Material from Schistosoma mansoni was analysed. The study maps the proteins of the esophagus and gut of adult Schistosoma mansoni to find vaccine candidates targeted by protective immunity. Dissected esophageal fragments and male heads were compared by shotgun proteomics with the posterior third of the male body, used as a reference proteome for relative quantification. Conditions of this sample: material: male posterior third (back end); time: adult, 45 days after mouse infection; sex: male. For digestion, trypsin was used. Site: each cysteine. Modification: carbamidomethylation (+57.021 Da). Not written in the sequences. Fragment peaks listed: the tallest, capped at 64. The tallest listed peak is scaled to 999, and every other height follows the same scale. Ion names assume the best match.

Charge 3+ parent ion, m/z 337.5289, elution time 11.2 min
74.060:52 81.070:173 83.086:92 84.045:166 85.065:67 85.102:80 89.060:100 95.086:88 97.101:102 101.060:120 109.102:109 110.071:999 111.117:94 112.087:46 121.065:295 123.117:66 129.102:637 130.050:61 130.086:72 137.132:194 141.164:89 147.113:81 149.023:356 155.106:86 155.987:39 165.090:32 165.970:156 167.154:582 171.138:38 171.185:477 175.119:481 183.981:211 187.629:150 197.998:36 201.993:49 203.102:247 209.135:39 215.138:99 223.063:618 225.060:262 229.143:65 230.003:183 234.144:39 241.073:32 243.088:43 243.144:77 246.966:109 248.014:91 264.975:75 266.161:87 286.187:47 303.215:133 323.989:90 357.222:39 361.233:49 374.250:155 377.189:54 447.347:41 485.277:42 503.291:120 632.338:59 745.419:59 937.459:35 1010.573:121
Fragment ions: 175.12: y1, 303.22: y2, 374.25: y3, 187.63: y3²⁺, 503.29: y4, 632.34: y5, 745.42: y6, 266.16: b2, 286.19: y2-NH3, 357.22: y3-NH3, 485.28: y4-H2O, 243.14: y4-H2O²⁺, 361.23: b3-H2O, 1010.57: p, 84.05: imm. E-H2O, 110.07: imm. H, 112.09: imm. R-NH3
Candidate sequences: {"HKLEEAKR": 0.98}
Modifications: none
Error: -2.0 ppm
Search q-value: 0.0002
From protein: Spectrin alpha chain (A0A5K4F8H0)
Residues: 40-47
Protein's organism: Schistosoma mansoni